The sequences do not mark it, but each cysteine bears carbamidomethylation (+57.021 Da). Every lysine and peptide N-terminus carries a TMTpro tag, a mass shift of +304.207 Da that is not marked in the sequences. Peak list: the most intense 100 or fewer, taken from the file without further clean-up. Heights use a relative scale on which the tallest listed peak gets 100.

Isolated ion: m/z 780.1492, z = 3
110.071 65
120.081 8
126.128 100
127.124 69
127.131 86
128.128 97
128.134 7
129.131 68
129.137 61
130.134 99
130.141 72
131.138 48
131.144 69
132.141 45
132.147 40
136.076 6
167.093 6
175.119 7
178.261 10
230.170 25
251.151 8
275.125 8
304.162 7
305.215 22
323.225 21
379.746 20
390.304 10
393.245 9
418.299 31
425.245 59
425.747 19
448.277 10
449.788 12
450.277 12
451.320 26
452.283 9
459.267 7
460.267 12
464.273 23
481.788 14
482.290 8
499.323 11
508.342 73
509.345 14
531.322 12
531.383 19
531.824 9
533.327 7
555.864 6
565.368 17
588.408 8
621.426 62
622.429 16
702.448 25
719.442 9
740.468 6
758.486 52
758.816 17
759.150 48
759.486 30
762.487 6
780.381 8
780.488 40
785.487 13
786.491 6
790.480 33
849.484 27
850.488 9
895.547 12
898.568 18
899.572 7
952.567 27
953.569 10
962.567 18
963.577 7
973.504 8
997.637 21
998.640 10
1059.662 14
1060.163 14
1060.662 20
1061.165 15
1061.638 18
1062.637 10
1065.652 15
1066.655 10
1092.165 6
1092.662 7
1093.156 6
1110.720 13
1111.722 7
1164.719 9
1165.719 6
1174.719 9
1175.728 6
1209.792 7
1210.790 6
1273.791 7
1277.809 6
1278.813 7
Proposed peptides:
1. LLGNM[Oxidation]IVIVLGHHLGK (confidence 99%)
Molecular formula: C95[13C]14H186N24[15N]4O25S | Matched intensity: 75% | Bond coverage: 15 of 15 | Neutral mass: 2337.426 Da
Identified fragments: 110.071: imm(H); 126.128: tag reporter; 127.124: tag reporter; 127.131: tag reporter; 128.128: tag reporter; 128.134: tag reporter; 129.131: tag reporter; 129.137: tag reporter; 130.134: tag reporter; 130.141: tag reporter; 131.138: tag reporter; 131.144: tag reporter; 132.141: tag reporter; 132.147: tag reporter; 251.151: int HL; 275.125: int HH; 305.215: tag ion; 379.746: y4^2; 390.304: a1; 418.299: b1; 448.277: y5^2; 451.320: y1; 508.342: y2; 509.345: y2+i; 531.383: b2; 533.327: y7^2; 588.408: b3; 621.426: y3; 622.429: y3+i; 702.448: b4; 758.486: y4; 758.816: p-CH4SO^3; 759.486: y4+i; 785.487: b5-CH4SO; 786.491: b5-CH4SO+i; 849.484: b5; 850.488: b5+i; 895.547: y5; 898.568: b6-CH4SO; 899.572: b6-CH4SO+i; 952.567: y6; 953.569: y6+i; 962.567: b6; 963.577: b6+i; 997.637: b7-CH4SO; 998.640: b7-CH4SO+i; 1061.638: b7; 1062.637: b7+i; 1065.652: y7; 1066.655: y7+i; 1110.720: b8-CH4SO; 1111.722: b8-CH4SO+i; 1164.719: y8; 1165.719: y8+i; 1174.719: b8; 1175.728: b8+i; 1209.792: b9-CH4SO; 1210.790: b9-CH4SO+i; 1273.791: b9; 1277.809: y9; 1278.813: y9+i

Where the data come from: The biological source of the sample is Mus musculus. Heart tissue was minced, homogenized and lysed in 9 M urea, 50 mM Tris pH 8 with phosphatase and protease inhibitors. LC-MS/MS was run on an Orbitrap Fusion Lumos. Conditions of this sample: material: heart. Protease for the digest: trypsin. For these measurements the instrument was Orbitrap Fusion Lumos and fragmentation was done by HCD.